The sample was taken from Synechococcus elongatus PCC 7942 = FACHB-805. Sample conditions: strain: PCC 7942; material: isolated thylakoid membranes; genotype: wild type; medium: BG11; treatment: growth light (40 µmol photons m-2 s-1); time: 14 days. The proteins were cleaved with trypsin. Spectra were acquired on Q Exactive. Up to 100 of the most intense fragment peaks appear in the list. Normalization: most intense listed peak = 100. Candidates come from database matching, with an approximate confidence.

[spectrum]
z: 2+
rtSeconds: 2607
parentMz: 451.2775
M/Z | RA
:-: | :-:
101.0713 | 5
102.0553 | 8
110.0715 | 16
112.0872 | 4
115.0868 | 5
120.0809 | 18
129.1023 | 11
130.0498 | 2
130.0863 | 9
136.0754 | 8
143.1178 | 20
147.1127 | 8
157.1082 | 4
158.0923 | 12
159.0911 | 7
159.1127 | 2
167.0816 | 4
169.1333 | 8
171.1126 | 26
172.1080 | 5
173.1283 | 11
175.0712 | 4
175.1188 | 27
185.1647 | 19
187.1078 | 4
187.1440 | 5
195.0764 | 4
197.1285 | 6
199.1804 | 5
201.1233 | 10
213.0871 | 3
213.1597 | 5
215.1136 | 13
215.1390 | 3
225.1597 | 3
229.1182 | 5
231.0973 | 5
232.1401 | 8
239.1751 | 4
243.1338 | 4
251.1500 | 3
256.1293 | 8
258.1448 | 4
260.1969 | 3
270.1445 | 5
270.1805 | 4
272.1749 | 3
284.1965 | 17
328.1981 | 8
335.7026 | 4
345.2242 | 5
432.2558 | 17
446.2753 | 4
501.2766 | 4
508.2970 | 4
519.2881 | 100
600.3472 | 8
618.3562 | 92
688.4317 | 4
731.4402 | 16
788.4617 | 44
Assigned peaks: 112.0872 imm R-NH3; 143.1178 a2; 157.1082 y1-H2O; 158.0923 y1-NH3; 159.1127 internal VS-CO; 171.1126 b2; 173.1283 internal SL-CO; 175.0712 internal SS; 175.1188 y1; 185.1647 internal IV-CO; 187.1078 internal VS; 201.1233 internal SL; 213.1597 internal IV; 215.1136 y2-NH3; 232.1401 y2; 258.1448 internal SLG; 270.1805 internal GIV; 284.1965 b3; 328.1981 y3-NH3; 345.2242 y3; 432.2558 y4; 501.2766 y5-H2O; 519.2881 y5; 600.3472 y6-H2O; 618.3562 y6; 731.4402 y7; 788.4617 y8
Candidates:
1. LGIVSSLGR, 99%
Formula: C39H72N12O12 | Theoretical neutral mass: 900.5393 Da | Mass error: +1.3 ppm | Matched intensity: 71% | Bonds covered: 8 of 8 | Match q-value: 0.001 | Measured neutral mass: 900.540 Da | Order taken from the database: none